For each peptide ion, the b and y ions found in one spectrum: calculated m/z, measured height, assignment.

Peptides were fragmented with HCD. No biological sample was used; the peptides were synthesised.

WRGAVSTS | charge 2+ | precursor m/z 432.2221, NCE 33
106.05/566 y1
207.10/523 y2
236.13/52 b4^2
285.66/3 b5^2
294.13/17 y3
329.18/18 b6^2
343.19/354 b2
379.70/5 b7^2
400.21/118 b3
471.25/999 b4
570.31/808 b5
657.35/424 b6
677.36/22 y7
758.39/55 b7

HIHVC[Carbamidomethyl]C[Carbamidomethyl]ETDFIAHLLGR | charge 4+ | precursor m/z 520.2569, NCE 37
175.12/178 y1
194.61/61 b3^2
232.14/178 y2
244.14/35 b4^2
251.15/348 b2
298.19/383 y5^2
324.16/137 b5^2
333.71/160 y6^2
345.22/578 y3
388.21/362 b3
390.25/56 y7^2
404.17/103 b6^2
458.31/882 y4
463.78/105 y8^2
468.69/186 b7^2
487.28/236 b4
519.22/94 b8^2
521.30/92 y9^2
571.82/91 y10^2
576.73/741 b9^2
595.37/734 y5
647.31/156 b5
650.27/107 b10^2
666.40/999 y6
706.81/18 b11^2
779.49/247 y7
796.37/33 y13^2
807.34/40 b6
926.56/137 y8
936.38/30 b7
1041.58/87 y9
1142.63/106 y10
1152.46/168 b9
1271.67/28 y11
1299.52/58 b10

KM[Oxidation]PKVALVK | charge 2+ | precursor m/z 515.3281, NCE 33
147.11/405 y1
246.18/153 y2
276.14/189 b2
300.68/12 b5^2
359.27/47 y3
377.76/89 y7^2
392.74/38 b7^2
430.30/92 y4
442.28/31 b8^2
451.28/170 y8^2
529.37/78 y5
600.35/28 b5
657.47/41 y6
671.39/27 b6
754.52/999 y7
784.47/81 b7
883.54/67 b8
901.55/60 y8

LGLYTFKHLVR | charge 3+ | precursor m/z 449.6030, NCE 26
171.11/71 b2
175.12/31 y1
262.67/28 y4^2
274.19/17 y2
284.20/23 b3
326.72/14 y5^2
387.27/32 y3
400.25/29 y6^2
412.24/22 b7^2
450.77/150 y7^2
524.33/111 y4
532.31/375 y8^2
537.31/9 b9^2
586.84/2 b10^2
588.85/236 y9^2
617.36/999 y10^2
652.43/42 y5
799.49/27 y6
900.54/36 y7
960.53/4 b8
1063.60/14 y8

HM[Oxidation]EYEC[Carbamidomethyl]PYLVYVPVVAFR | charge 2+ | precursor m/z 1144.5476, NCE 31
175.12/152 y1
285.10/447 b2
322.19/53 y2
393.22/144 y3
414.14/153 b3
492.29/83 y4
577.21/149 b4
591.36/22 y5
620.24/22 b9^2
669.78/15 b10^2
688.41/999 y6
706.25/239 b5
787.48/229 y7
791.93/16 y13^2
866.28/223 b6
950.55/555 y8
1049.61/417 y9
1126.40/49 b8
1162.70/201 y10
1239.48/98 b9
1325.76/104 y11
1338.55/77 b10
1422.81/990 y12
1501.61/45 b11
1582.85/437 y13
1600.68/65 b12
1711.89/172 y14
1874.95/157 y15

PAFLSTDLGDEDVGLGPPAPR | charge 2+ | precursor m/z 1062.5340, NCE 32
169.10/654 b2
175.12/22 y1
272.17/141 y2
316.17/999 b3
343.21/18 y3
429.25/204 b4
440.26/51 y4
516.28/105 b5
537.31/271 y5
594.34/378 y6
617.33/14 b6
707.42/59 y7
732.36/214 b7
764.44/247 y8
845.44/48 b8
863.51/327 y9
978.54/133 y10
1017.49/25 b10
1107.58/215 y11
1146.53/17 b11
1222.61/105 y12
1261.56/47 b12
1279.63/584 y13
1392.71/313 y14
1507.74/190 y15
1608.79/175 y16
1695.82/274 y17
1808.90/67 y18

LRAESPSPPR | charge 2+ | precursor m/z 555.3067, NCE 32
175.12/316 y1
270.19/254 b2
369.22/259 y3
371.20/95 b7^2
470.27/441 b4
498.76/94 y9^2
553.31/429 y5
557.30/180 b5
640.34/639 y6
741.39/864 b7
769.38/161 y7
840.42/999 y8
935.49/85 b9

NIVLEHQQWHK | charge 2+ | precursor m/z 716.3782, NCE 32
147.11/180 y1
228.13/999 b2
284.17/221 y2
327.20/575 b3
432.22/106 y6^2
440.29/114 b4
470.25/130 y3
496.74/32 y7^2
553.28/151 y8^2
569.33/44 b5
598.31/105 y4
602.81/508 y9^2
643.33/71 b10^2
659.36/47 y10^2
706.39/64 b6
726.37/177 y5
834.45/82 b7
863.43/570 y6
962.51/175 b8
992.47/385 y7
1105.55/553 y8
1148.58/135 b9
1204.62/457 y9

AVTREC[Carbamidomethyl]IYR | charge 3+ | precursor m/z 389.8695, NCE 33
171.11/67 b2
175.12/183 y1
338.18/56 y2
448.72/42 y6^2
451.27/28 y3
499.25/999 y7^2
548.78/224 y8^2
611.30/38 y4
740.34/54 y5

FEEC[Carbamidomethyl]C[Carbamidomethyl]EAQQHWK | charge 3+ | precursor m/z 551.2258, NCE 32
147.11/431 y1
277.12/999 b2
333.19/956 y2
399.21/95 y6^2
406.16/136 b3
463.73/78 y7^2
470.25/688 y3
543.74/380 y8^2
566.19/88 b4
598.31/315 y4
623.76/667 y9^2
688.28/476 y10^2
726.22/53 b5
726.37/407 y5
752.80/350 y11^2
797.41/875 y6
855.26/47 b6
926.45/429 y7
1086.48/433 y8
1246.51/69 y9

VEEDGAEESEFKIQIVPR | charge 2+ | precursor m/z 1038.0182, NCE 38
175.12/454 y1
229.12/517 b2
272.17/911 y2
371.24/504 y3
484.32/319 y4
612.38/622 y5
725.47/739 y6
773.42/65 y13^2
853.56/458 y7
1000.63/738 y8
1129.67/534 y9
1216.70/999 y10
1345.75/626 y11
1474.79/628 y12
1545.83/87 y13
1602.85/331 y14
1717.88/84 y15
1846.92/89 y16

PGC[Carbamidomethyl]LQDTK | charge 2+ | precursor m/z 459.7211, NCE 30
147.11/203 y1
155.08/204 b2
246.13/40 y4^2
248.16/888 y2
315.11/342 b3
363.19/167 y3
382.68/26 y6^2
428.20/122 b4
491.25/115 y4
556.25/127 b5
604.33/191 y5
671.28/583 b6
764.36/324 y6
772.33/25 b7
821.38/999 y7

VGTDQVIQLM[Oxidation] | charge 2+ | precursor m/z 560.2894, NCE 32
166.05/999 y1
279.14/386 y2
373.17/29 b4
407.20/66 y3
501.23/105 b5
520.28/39 y4
600.30/97 b6
713.38/99 b7
841.44/67 b8
954.53/72 b9

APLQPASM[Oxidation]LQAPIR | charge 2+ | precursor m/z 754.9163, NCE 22
169.10/74 b2
175.12/22 y1
282.18/76 b3
385.26/87 y3
410.24/627 b4
456.29/73 y4
507.29/18 b5
550.30/172 y10^2
578.33/27 b6
584.35/28 y5
614.33/105 y11^2
665.36/10 b7
670.87/53 y12^2
697.44/26 y6
719.40/161 y13^2
812.40/21 b8
844.47/26 y7
925.48/18 b9
931.50/51 y8
1002.54/31 y9
1053.54/35 b10
1099.59/999 y10
1124.58/51 b11
1227.65/56 y11
1334.71/17 b13
1340.74/61 y12